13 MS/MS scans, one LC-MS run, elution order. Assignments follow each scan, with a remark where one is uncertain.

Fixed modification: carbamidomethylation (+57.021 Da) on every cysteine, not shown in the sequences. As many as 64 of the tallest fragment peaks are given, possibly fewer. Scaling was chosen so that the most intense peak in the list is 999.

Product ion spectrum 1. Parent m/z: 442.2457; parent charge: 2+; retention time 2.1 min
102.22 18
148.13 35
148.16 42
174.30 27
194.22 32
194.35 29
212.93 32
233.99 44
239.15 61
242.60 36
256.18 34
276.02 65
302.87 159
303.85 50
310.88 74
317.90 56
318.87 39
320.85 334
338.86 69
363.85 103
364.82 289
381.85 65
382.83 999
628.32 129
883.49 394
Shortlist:
1. VRPNQNR (0.60)
Precursor neutral mass: 882.477 Da
Interpreted peaks: y5 (628.32), b2 +VR (256.18), b2-NH3 (239.15), precursor (883.49)

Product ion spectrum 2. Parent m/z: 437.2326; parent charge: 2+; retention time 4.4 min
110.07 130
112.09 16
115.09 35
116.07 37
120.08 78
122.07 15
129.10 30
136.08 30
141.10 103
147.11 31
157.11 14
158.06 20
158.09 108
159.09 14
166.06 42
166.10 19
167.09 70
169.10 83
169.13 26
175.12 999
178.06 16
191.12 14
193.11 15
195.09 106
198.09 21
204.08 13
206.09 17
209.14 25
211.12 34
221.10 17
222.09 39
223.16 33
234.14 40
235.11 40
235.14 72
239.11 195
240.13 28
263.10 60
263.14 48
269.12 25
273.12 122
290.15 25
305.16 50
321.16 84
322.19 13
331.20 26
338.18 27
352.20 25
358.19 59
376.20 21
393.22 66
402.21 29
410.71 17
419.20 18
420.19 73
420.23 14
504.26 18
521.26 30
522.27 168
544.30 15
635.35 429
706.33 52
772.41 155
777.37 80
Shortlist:
1. THLEAFR (0.99)
Chemical formula: C39H60N12O11; Calculated monoisotopic mass: 872.4505 Da; Precursor neutral mass: 872.451 Da
Interpreted peaks: y1 +R (175.12), y2 +F (322.19), y3 +A (393.22), y4 +E (522.27), y5 +L (635.35), y6 +H (772.41), b2 +TH (239.11), b3 +L (352.20), y1-H2O (157.11), y1-NH3 (158.09), y2-NH3 (305.16), y3-NH3 (376.20), y4-H2O (504.26), b2-H2O (221.10), a2 (211.12), immonium H (110.07), immonium R-NH3 (112.09), immonium F (120.08)

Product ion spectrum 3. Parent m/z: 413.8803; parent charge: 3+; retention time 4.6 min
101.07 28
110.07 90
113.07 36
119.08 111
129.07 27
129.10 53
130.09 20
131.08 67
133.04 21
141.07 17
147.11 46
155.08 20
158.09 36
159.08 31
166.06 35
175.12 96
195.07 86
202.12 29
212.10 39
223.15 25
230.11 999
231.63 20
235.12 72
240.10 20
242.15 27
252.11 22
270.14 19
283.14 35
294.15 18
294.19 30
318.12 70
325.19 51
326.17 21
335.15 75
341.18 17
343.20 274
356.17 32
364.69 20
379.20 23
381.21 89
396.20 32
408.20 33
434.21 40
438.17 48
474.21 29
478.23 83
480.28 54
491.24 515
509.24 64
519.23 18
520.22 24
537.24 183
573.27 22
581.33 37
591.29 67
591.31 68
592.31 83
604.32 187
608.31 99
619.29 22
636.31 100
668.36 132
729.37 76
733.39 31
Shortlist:
1. VGHNEVIGVCR (0.99)
Chemical formula: C51H86N18O16S; Calculated monoisotopic mass: 1238.6190 Da; Precursor neutral mass: 1238.619 Da
Interpreted peaks: y1 +R (175.12), y2 +C (335.15), y3 +V (434.21), y4 +G (491.24), y5 +I (604.32), b3 +VGH (294.15), b4 +N (408.20), b5 +E (537.24), b6 +V (636.31), y1-NH3 (158.09), y2-NH3 (318.12), y4-NH3 (474.21), b5-H2O (519.23), b5-NH3 (520.22), a2 (129.10), a5 (509.24), a6 (608.31), internal-GHNE (438.17), immonium H (110.07), immonium C(cam) (133.04)

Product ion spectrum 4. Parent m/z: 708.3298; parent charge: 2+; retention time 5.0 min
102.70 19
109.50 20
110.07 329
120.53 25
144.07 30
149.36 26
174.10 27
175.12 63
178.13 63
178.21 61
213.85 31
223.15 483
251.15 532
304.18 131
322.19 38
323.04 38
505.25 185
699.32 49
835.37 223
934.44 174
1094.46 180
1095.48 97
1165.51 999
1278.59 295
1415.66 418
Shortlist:
1. HLACVSQDGCLR (0.99)
Chemical formula: C56H94N20O19S2; Calculated monoisotopic mass: 1414.6446 Da; Precursor neutral mass: 1414.645 Da
Interpreted peaks: y1 +R (175.12), y4 +GCL (505.25), y7 +SQD (835.37), y8 +V (934.44), y9 +C (1094.46), y10 +A (1165.51), y11 +L (1278.59), b2 +HL (251.15), b3 +A (322.19), b3-H2O (304.18), a2 (223.15), precursor-H2O++ (699.32), precursor (1415.66), immonium H (110.07)

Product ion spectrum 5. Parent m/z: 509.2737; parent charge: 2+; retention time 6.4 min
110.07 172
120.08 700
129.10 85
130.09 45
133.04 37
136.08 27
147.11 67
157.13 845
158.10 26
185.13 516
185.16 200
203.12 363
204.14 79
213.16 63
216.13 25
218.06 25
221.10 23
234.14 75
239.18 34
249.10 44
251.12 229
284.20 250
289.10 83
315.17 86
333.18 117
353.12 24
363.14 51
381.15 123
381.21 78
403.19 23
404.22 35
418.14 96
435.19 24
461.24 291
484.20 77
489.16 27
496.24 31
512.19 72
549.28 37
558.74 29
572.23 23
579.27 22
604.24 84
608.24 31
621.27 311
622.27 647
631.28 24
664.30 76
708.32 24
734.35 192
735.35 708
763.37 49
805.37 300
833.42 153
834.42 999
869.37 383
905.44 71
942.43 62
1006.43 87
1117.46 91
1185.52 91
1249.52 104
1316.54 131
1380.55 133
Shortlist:
1. AIVICGAEGK (0.99)
Chemical formula: C43H76N12O14S; Calculated monoisotopic mass: 1016.5325 Da; Precursor neutral mass: 1016.533 Da
Interpreted peaks: y1 +K (147.11), y3 +EG (333.18), y4 +A (404.22), y5 +G (461.24), y6 +C (621.27), y7 +I (734.35), y8 +V (833.42), b2 +AI (185.13), b3 +V (284.20), y1-H2O (129.10), y1-NH3 (130.09), y3-H2O (315.17), y6-NH3 (604.24), a2 (157.13), internal-CGA (289.10), immonium C(cam) (133.04)

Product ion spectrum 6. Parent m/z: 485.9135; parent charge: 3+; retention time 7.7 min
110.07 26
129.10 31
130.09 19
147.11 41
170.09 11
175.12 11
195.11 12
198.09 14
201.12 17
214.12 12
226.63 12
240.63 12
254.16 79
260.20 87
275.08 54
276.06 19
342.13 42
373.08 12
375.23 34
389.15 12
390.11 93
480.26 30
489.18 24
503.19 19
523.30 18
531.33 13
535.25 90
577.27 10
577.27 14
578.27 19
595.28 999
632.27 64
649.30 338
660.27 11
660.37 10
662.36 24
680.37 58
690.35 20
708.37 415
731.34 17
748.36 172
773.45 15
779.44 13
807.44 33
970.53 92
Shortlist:
1. PRPEDIVNCDLK (0.90)
Chemical formula: C61H102N18O21S; Calculated monoisotopic mass: 1454.7188 Da; Precursor neutral mass: 1454.719 Da
Interpreted peaks: y1 +K (147.11), y2 +L (260.20), y3 +D (375.23), y4 +C (535.25), y5 +N (649.30), y6 +V (748.36), b2 +PR (254.16), b4 +PE (480.26), b4++ (240.63), b5 +D (595.28), b6 +I (708.37), b7 +V (807.44), y1-H2O (129.10), y1-NH3 (130.09), y5-NH3 (632.27), y6-NH3 (731.34), b5-H2O (577.27), b6-H2O (690.35), a6 (680.37), a7 (779.44), internal-VN (214.12), internal-NC (275.08), internal-CD (276.06), internal-PED (342.13), internal-CDL (389.15), internal-NCD (390.11), internal-VNCD (489.18), internal-NCDL (503.19)

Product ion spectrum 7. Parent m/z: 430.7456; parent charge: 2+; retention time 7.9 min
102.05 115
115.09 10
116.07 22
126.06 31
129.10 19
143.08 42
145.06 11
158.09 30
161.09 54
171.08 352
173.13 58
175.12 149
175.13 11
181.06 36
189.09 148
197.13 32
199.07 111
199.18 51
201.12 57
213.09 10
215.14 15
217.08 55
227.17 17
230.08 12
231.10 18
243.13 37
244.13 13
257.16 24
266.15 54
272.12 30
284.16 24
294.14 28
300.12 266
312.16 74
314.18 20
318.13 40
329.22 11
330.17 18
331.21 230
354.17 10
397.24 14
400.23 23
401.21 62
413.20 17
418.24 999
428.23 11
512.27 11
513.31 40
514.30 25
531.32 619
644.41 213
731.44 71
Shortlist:
1. ESLLSGVR (0.99)
Chemical formula: C36H65N11O13; Calculated monoisotopic mass: 859.4763 Da; Precursor neutral mass: 859.477 Da
Interpreted peaks: y1 +R (175.12), y3 +GV (331.21), y4 +S (418.24), y5 +L (531.32), y6 +L (644.41), y7 +S (731.44), b2 +ES (217.08), b3 +L (330.17), y1-NH3 (158.09), y2-NH3 (257.16), y3-NH3 (314.18), y4-H2O (400.23), y4-NH3 (401.21), y5-H2O (513.31), y5-NH3 (514.30), b2-H2O (199.07), b3-H2O (312.16), b5-H2O (512.27), a1 (102.05), a2 (189.09), internal-SG (145.06), internal-SL-CO (173.13), internal-LL-CO (199.18), internal-SL (201.12), internal-LL (227.17), internal-SGV (244.13)

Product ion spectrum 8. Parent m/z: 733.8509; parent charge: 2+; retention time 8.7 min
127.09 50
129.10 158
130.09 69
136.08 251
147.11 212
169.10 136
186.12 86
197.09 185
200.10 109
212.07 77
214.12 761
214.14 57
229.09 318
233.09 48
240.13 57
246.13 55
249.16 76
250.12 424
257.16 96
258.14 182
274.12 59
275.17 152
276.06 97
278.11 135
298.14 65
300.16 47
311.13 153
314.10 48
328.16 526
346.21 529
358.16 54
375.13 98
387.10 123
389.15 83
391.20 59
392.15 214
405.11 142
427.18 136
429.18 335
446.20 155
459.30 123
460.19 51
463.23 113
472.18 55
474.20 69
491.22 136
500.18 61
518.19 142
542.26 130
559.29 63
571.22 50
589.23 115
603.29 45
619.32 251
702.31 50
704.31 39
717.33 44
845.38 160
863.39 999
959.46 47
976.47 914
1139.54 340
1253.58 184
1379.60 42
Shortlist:
1. VNNYIEDCIAQK (0.99)
Chemical formula: C62H99N17O22S; Calculated monoisotopic mass: 1465.6871 Da; Precursor neutral mass: 1465.687 Da
Interpreted peaks: y1 +K (147.11), y2 +Q (275.17), y3 +A (346.21), y4 +I (459.30), y5 +C (619.32), y7 +ED (863.39), y8 +I (976.47), y9 +Y (1139.54), y10 +N (1253.58), b2 +VN (214.12), b3 +N (328.16), b4 +Y (491.22), y1-H2O (129.10), y1-NH3 (130.09), y2-H2O (257.16), y2-NH3 (258.14), y6-NH3 (717.33), y7-H2O (845.38), y8-NH3 (959.46), b2-NH3 (197.09), b3-NH3 (311.13), b4-NH3 (474.20), a2 (186.12), a3 (300.16), a4 (463.23), internal-AQ (200.10), internal-NN (229.09), internal-CI-CO (246.13), internal-NY-CO (250.12), internal-CI (274.12), internal-DC (276.06), internal-NY (278.11), internal-IED (358.16), internal-EDC-H2O (387.10), internal-DCI (389.15), internal-NYI (391.20), internal-NNY (392.15), internal-EDC (405.11), internal-IEDC (518.19), immonium Y (136.08)

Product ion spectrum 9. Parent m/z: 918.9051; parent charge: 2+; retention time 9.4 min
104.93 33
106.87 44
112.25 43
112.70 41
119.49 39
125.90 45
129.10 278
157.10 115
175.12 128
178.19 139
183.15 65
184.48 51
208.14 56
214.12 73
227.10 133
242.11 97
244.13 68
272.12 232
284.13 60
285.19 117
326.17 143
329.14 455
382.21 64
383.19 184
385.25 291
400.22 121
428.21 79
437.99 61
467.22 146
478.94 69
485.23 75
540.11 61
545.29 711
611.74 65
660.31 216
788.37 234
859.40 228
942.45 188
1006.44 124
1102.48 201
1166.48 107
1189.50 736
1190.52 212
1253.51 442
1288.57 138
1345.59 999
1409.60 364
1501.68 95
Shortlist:
1. DGVGVGVSCM[+15.9949]AQDCPLR (0.99)
Chemical formula: C72H121N23O27S3; Calculated monoisotopic mass: 1835.7964 Da; Precursor neutral mass: 1835.796 Da
Interpreted peaks: y1 +R (175.12), y3 +PL (385.25), y4 +C (545.29), y5 +D (660.31), y6 +Q (788.37), y7 +A (859.40), y8 +M[+15.9949] (1006.44), y9 +C (1166.48), y10 +S (1253.51), y12 +GV (1409.60), b3 +DGV (272.12), b4 +G (329.14), b5 +V (428.21), b6 +G (485.23), y8-CH4SO (942.45), y9-CH4SO (1102.48), y10-CH4SO (1189.50), y11-CH4SO (1288.57), y12-CH4SO (1345.59), y14-CH4SO (1501.68), b6-H2O (467.22), a3 (244.13), a5 (400.22), internal-GV-CO (129.10), internal-GV (157.10), internal-GVG (214.12)

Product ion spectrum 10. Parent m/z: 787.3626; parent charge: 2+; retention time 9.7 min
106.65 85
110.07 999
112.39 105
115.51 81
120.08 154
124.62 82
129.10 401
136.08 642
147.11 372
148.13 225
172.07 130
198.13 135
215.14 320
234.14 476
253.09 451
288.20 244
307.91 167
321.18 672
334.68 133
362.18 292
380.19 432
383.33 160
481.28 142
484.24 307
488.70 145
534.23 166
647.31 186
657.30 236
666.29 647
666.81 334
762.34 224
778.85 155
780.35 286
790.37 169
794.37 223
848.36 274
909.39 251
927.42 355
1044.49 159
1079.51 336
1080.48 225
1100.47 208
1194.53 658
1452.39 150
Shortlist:
1. EIHDGLDFYYSSK (0.99)
Chemical formula: C72H100N16O24; Calculated monoisotopic mass: 1572.7096 Da; Precursor neutral mass: 1572.711 Da
Interpreted peaks: y1 +K (147.11), y2 +S (234.14), y3 +S (321.18), y4 +Y (484.24), y5 +Y (647.31), y6 +F (794.37), y7 +D (909.39), y9 +GL (1079.51), y10 +D (1194.53), y11++ +H (666.29), b3 +EIH (380.19), b7 (780.35), b8 +F (927.42), y1-H2O (129.10), y11-H2O++ (657.30), b3-H2O (362.18), b5-H2O (534.23), b7-H2O (762.34), a2 (215.14), precursor-NH3++ (778.85), internal-HD (253.09), immonium H (110.07), immonium F (120.08), immonium Y (136.08)

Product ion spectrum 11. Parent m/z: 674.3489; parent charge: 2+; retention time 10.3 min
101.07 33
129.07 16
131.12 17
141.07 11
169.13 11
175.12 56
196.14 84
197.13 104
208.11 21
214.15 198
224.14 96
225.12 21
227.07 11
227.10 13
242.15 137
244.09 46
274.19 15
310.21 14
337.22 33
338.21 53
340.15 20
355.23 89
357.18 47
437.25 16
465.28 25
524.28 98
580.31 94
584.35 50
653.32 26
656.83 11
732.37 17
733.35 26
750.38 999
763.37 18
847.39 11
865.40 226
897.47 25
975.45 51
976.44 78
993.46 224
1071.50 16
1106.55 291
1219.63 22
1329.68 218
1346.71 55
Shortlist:
1. QLLQDPESYVR (0.99)
Chemical formula: C59H94N16O20; Calculated monoisotopic mass: 1346.6830 Da; Precursor neutral mass: 1346.683 Da
Interpreted peaks: y1 +R (175.12), y2 +V (274.19), y3 +Y (437.25), y4 +S (524.28), y5 +E (653.32), y6 +P (750.38), y7 +D (865.40), y8 +Q (993.46), y9 +L (1106.55), y10 +L (1219.63), b2 +QL (242.15), b3 +L (355.23), y6-H2O (732.37), y6-NH3 (733.35), y7-H2O (847.39), y8-H2O (975.45), y8-NH3 (976.44), b2-H2O (224.14), b2-NH3 (225.12), b3-H2O (337.22), b3-NH3 (338.21), b4-H2O (465.28), b5-H2O (580.31), a1 (101.07), a2 (214.15), internal-PE (227.10), internal-QD (244.09), internal-LQD (357.18)

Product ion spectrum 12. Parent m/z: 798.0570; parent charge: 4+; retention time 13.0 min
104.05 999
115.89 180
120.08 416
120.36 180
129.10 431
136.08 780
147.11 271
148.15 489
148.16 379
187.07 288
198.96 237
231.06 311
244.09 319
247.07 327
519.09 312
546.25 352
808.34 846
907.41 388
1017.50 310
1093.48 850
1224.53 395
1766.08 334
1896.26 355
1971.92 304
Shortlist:
1. MDDDEEM[+15.9949]KNQCFGGEYMGEVFDHMMK (0.75)
2. MDDDEEMKNQCFGGEYM[+15.9949]GEVFDHMMK (0.05)
Precursor neutral mass: 3188.199 Da
Interpreted peaks under the best match: y1 +K (147.11), y4 +HMM (546.25), y6 +FD (808.34), y7 +V (907.41), y9 +GE (1093.48), y10 +M (1224.53), b2 +MD (247.07), y1-H2O (129.10), internal-GE (187.07), internal-DD (231.06), internal-GGE (244.09), immonium M (104.05), immonium F (120.08), immonium Y (136.08)

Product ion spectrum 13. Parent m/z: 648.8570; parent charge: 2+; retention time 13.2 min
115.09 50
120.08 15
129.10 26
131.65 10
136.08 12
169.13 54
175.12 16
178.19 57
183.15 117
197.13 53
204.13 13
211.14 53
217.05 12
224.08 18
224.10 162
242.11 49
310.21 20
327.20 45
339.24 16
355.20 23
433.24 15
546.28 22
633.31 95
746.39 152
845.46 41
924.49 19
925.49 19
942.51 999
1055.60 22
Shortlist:
1. GSPLPVLSWANR (0.99)
Chemical formula: C59H93N17O16; Calculated monoisotopic mass: 1295.6986 Da; Precursor neutral mass: 1295.699 Da
Interpreted peaks: y1 +R (175.12), y4 +WAN (546.28), y5 +S (633.31), y6 +L (746.39), y7 +V (845.46), y8 +P (942.51), y9 +L (1055.60), b3 +GSP (242.11), b4 +L (355.20), y8-H2O (924.49), y8-NH3 (925.49), b3-H2O (224.10), a4 (327.20), internal-PV-CO (169.13), internal-PL-CO (183.15), internal-PV (197.13), internal-PL (211.14), internal-LPV (310.21)

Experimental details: The digest was prepared with trypsin. Which instrument? Orbitrap Fusion Lumos.